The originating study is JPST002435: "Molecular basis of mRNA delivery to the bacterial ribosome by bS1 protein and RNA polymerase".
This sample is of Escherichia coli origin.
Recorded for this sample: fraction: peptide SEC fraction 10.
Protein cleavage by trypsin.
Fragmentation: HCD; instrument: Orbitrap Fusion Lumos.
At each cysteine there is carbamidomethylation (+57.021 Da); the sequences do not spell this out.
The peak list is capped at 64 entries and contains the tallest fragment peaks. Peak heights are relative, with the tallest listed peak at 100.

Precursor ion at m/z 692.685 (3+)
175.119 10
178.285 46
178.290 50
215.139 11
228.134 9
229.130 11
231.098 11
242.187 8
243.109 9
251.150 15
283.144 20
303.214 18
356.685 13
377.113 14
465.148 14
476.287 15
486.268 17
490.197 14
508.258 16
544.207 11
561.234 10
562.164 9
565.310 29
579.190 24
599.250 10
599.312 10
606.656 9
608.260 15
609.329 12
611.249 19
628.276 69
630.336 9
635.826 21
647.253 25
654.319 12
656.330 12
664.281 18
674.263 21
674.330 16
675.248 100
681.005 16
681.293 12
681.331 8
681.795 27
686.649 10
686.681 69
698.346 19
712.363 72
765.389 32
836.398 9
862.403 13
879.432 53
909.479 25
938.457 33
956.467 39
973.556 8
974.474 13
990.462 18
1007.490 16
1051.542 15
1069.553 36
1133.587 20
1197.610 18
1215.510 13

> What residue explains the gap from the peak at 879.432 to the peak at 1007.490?
With a residue mass of 128.059, glutamine (Q) matches the gap of 128.058.

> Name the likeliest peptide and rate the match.
1. EEALRVEELQNAEFDRK, probability 99%

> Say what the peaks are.
303.21 = y2 +RK; 565.31 = y4 +FD; 765.39 = y6 +AE; 879.43 = y7 +N; 1007.49 = y8 +Q; 909.48 = y15(2+); 606.66 = y15(3+); 599.31 = b5; 956.47 = b8 +VEE; 1069.55 = b9 +L; 1197.61 = b10 +Q; 656.33 = b11(2+) +N; 862.40 = y7-NH3; 990.46 = y8-NH3; 938.46 = b8-H2O; 1051.54 = b9-H2O; 231.10 = a2; 686.68 = precursor-H2O(3+)